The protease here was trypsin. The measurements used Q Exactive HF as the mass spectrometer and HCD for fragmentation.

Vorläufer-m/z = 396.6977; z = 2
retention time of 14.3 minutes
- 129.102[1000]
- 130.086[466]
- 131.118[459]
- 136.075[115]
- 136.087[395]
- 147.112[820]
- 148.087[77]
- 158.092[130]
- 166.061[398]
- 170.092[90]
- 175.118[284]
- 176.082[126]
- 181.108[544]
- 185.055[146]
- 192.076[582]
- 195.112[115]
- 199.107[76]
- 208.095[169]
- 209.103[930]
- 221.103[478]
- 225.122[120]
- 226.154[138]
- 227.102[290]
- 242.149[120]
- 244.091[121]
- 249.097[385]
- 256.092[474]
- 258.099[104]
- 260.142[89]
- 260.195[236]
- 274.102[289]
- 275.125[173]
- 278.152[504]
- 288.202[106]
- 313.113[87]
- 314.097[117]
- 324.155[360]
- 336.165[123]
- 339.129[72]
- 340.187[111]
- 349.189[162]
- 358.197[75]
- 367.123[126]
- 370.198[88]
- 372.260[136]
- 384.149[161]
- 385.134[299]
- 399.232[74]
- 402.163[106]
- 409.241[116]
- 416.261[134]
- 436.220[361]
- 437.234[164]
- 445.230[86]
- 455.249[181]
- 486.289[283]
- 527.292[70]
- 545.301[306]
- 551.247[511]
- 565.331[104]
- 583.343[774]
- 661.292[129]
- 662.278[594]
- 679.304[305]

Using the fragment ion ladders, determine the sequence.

The precursor appears at m/z 396.6977 with charge 2+; its neutral mass is 791.381 Da.

y series, reading in from the C-terminus, initial value water plus a proton (19.018):
y1 147.112: +128.094 = K
y2 278.152: +131.040 = M
y3 349.189: +71.037 = A
y4 436.220: +87.031 = S
y5 551.247: +115.027 = D
y6 679.304: +128.057 = Q
From the last y ion to the intact peptide (MH+): 113.08 = L/I

The peptide in the match is LQDSAMK, at 791.385 Da by calculation. The masses do not tell L from I, so that choice is not read from the ladders.

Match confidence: confident, 99%
Peak identities: {"y1 +K": 147.11, "y2 +M": 278.15, "y3 +A": 349.19, "y4 +S": 436.22, "y5 +D": 551.25, "y6 +Q": 679.30, "b2 +LQ": 242.15, "y1-H2O": 129.10, "y1-NH3": 130.09, "y2-H2O": 260.14, "y6-H2O": 661.29, "y6-NH3": 662.28, "b2-NH3": 225.12, "internal-DSA-H2O": 256.09, "internal-DSA": 274.10, "internal-QDSA": 402.16}